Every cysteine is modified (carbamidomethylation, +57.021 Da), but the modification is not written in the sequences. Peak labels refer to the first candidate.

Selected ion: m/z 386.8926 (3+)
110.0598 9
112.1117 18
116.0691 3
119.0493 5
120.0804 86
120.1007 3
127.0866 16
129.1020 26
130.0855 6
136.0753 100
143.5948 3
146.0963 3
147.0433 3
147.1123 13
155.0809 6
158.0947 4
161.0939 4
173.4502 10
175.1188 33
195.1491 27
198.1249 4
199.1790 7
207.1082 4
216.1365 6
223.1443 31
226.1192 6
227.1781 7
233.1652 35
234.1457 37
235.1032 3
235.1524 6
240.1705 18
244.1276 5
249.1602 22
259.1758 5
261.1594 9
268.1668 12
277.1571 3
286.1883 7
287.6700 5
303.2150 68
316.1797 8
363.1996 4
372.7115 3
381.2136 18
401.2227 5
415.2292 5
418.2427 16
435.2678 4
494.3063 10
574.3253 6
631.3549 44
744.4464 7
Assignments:
ion	m/z
imm(F)	120.0804
y2	303.2150
y6	631.3549
internal IF-CO	233.1652
y1	175.1188
parent-NH3+++	381.2136
a2	240.1705
a1	127.0866
y3	418.2427
b2	268.1668
internal IF	261.1594
y6++	316.1797
y7	744.4464
y2-NH3	286.1883
internal DK-CO	216.1365
y5	574.3253
b1	155.0809
b3	415.2292
internal DK	244.1276
y5++	287.6700
y1-NH3	158.0947
y2-NH3++	143.5948
Best candidate: [Delta:H(2)C(2)]-QIFLGGVDKR
Confidence in the match: probable
Competing matches: none found
Mods: an acetaldehyde adduct on the N-terminus | Monoisotopic mass: 1157.6557 Da | Precursor error: +0.2 ppm | Intensity explained: 52% | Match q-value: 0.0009 | Protein: ADP/ATP translocase 2 (Slc25a5, P51881) | Species: Mus musculus

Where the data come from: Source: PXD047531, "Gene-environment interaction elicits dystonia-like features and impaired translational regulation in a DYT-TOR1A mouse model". The sample analysed here came from Mus musculus. Protease used: trypsin. Instrument: Orbitrap Fusion (fragmentation by HCD).